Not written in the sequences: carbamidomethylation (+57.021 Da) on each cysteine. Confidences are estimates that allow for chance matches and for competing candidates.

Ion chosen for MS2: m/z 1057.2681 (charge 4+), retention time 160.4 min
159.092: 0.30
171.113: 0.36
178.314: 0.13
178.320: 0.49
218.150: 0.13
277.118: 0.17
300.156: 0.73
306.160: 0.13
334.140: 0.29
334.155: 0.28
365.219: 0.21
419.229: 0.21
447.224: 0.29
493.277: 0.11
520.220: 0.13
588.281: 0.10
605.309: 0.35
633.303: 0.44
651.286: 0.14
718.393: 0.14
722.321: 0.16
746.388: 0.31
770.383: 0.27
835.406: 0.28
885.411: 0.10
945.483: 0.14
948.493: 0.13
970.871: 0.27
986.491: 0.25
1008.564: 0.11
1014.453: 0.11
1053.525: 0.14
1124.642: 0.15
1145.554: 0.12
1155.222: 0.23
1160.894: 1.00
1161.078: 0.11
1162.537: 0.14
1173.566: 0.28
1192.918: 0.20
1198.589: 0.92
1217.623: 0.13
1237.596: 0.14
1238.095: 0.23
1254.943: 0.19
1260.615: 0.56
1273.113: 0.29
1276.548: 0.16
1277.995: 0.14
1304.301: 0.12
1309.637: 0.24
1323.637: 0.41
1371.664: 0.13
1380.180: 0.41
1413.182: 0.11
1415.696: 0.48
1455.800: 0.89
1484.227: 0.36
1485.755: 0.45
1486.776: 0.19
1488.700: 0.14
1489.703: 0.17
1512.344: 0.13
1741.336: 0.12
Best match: LGEFWLGNDNIHALTAQGTSELRVDLVDFEDNYQFAK, 99%
Mods: none
Molecular formula: C190H281N49O61
Monoisotopic mass: 4225.0393 Da
Share of listed intensity explained: 67%
Cleavages seen: 22 of 36
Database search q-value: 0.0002
Source protein: Ficolin-2 (FCN2, Q15485)
Residues: 170-206
Precursor neutral mass: 4225.043 Da
What each peak is:
159.092: 0.30 [immonium W]
171.113: 0.36 [b2]
178.314: 0.13 [none]
178.320: 0.49 [none]
218.150: 0.13 [y2]
277.118: 0.17 [internal EF]
300.156: 0.73 [b3]
306.160: 0.13 [internal FW-28]
334.140: 0.29 [internal GEF]
334.155: 0.28 [internal FW]
365.219: 0.21 [y3]
419.229: 0.21 [a4]
447.224: 0.29 [b4]
493.277: 0.11 [y4]
520.220: 0.13 [internal GEFW]
588.281: 0.10 [none]
605.309: 0.35 [a5]
633.303: 0.44 [b5]
651.286: 0.14 [none]
718.393: 0.14 [a6]
722.321: 0.16 [none]
746.388: 0.31 [b6]
770.383: 0.27 [y6]
835.406: 0.28 [none]
885.411: 0.10 [y7]
945.483: 0.14 [none]
948.493: 0.13 [none]
970.871: 0.27 [none]
986.491: 0.25 [y16^2]
1008.564: 0.11 [none]
1014.453: 0.11 [y8]
1053.525: 0.14 [none]
1124.642: 0.15 [none]
1145.554: 0.12 [none]
1155.222: 0.23 [none]
1160.894: 1.00 [y31^3]
1161.078: 0.11 [none]
1162.537: 0.14 [none]
1173.566: 0.28 [y20^2]
1192.918: 0.20 [none]
1198.589: 0.92 [y32^3]
1217.623: 0.13 [none]
1237.596: 0.14 [y21^2]
1238.095: 0.23 [y21^2 isotope]
1254.943: 0.19 [none]
1260.615: 0.56 [y33^3]
1273.113: 0.29 [y22^2]
1276.548: 0.16 [y10]
1277.995: 0.14 [none]
1304.301: 0.12 [none]
1309.637: 0.24 [y34^3]
1323.637: 0.41 [y23^2]
1371.664: 0.13 [y36^3]
1380.180: 0.41 [y24^2]
1413.182: 0.11 [none]
1415.696: 0.48 [y25^2]
1455.800: 0.89 [none]
1484.227: 0.36 [y26^2]
1485.755: 0.45 [none]
1486.776: 0.19 [none]
1488.700: 0.14 [y12]
1489.703: 0.17 [y12 isotope]
1512.344: 0.13 [none]
1741.336: 0.12 [none]

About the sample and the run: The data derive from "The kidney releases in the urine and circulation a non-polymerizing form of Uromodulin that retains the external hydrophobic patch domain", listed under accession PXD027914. Organism of origin: Homo sapiens. Recorded for this sample: method: Orbitrap Fusion Lumos, trypsin digest, EThcD. The protease here was trypsin. Which fragmentation method? HCD.